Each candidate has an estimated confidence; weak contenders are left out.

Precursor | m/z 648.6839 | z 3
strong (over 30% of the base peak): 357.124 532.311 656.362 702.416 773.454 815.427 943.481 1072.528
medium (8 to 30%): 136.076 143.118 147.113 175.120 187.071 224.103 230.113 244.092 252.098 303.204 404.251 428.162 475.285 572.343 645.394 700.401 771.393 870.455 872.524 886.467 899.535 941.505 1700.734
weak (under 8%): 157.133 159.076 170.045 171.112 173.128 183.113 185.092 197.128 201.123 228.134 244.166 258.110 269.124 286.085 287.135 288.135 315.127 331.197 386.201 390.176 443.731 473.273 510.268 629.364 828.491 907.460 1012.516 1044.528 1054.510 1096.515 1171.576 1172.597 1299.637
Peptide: KGSSLVGADAGEVAGIGATGVK
Confidence: very strong, 99%
Also possible: none in contention
PTMs: none | Bonds covered: 16 of 21
Matched peaks: b12 = 1072.528, y8 = 702.416, y9 = 773.454, y6 = 532.311, b9 = 815.427, b11 = 943.481, b10 = 886.467, b6 = 572.343, int. AD = 187.071, y10 = 872.524, y4 = 404.251, y7 = 645.394, y1 = 147.113, int. GAT = 230.113, y3 = 303.204, b8 = 700.401, int. VA-CO = 143.118, y5 = 475.285, int. GAD = 244.092, b5 = 473.273, b12-H2O = 1054.510, b5-H2O++ = 228.134, int. VA = 171.112, b7 = 629.364, a12 = 1044.528, int. SL = 201.123, int. SL-H2O = 183.113, int. TG = 159.076, int. SL-CO = 173.128, int. GATG = 287.135, int. ADA = 258.110, b10++ = 443.731

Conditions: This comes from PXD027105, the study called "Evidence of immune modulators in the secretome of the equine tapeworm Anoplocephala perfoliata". Sample conditions: organism: Anoplocephala perfoliata; material: excretory-secretory products (culture supernatant of adult worms); medium: supplemented DMEM; time: 5 h in vitro maintenance. Peptides were generated by digestion with trypsin. The measurements were made on Q Exactive HF.